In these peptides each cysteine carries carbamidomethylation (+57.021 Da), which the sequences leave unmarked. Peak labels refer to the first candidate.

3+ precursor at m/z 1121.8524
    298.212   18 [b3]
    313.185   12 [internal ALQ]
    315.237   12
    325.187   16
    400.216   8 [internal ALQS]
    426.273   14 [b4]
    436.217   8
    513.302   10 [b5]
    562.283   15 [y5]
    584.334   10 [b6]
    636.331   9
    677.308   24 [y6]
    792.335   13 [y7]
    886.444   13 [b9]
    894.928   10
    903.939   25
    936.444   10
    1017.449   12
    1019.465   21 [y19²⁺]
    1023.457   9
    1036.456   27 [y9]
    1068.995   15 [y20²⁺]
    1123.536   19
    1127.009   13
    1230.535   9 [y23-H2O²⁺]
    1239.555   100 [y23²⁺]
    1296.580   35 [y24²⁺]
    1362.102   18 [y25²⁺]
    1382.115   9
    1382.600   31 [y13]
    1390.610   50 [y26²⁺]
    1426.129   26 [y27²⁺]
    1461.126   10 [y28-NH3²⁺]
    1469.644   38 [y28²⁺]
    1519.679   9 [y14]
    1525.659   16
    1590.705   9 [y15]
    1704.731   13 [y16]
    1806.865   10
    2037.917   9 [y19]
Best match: LALQSAGMNPEDVGYINAHGTSTPFN(deam)DANETK
Confidence: high
Mass error: -0.2 ppm
Share of listed intensity explained: 76%

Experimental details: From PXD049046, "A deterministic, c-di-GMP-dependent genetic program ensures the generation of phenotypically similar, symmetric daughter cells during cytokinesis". Sample: Myxococcus xanthus. Sample conditions: material: cells; treatment: biotin 100 µM and cephalexin 35 µg/ml; time: 4 h; medium: 1% CTT liquid medium; extract: streptavidin enrichment of biotinylated proteins, on-bead tryptic digest. The digest was prepared with trypsin. The mass spectrometer used was Orbitrap Exploris 480, with HCD as the fragmentation method.